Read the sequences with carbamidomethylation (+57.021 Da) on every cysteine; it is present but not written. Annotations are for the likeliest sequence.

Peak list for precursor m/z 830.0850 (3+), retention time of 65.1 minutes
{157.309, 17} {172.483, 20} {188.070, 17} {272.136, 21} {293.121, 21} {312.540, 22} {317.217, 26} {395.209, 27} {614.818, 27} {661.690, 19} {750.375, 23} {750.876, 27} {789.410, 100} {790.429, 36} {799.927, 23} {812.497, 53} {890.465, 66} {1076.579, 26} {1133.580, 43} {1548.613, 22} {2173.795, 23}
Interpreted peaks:
mz,ion
789.410,y7
395.209,y7^2+
890.465,y8
1076.579,y10
1133.580,y11
272.136,b2
750.375,b13^2+
750.876,b13^2+ M+1
Peptide call: DRPKPVQQYDQGSVTPETTVSR
Estimated probability: 0.90
Competing matches: none
Explained intensity: 50%
Bond coverage: 6 of 21
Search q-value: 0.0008
Organism: Aquifex aeolicus
Stretches of unproven order: D1-R2, P3-Q11, P16-R22

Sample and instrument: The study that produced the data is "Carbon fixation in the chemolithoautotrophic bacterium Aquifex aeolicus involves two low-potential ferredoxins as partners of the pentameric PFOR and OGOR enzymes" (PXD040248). The sample was sourced from Aquifex aeolicus. Cleaved with trypsin. Instrument: Q Exactive; fragmentation: HCD.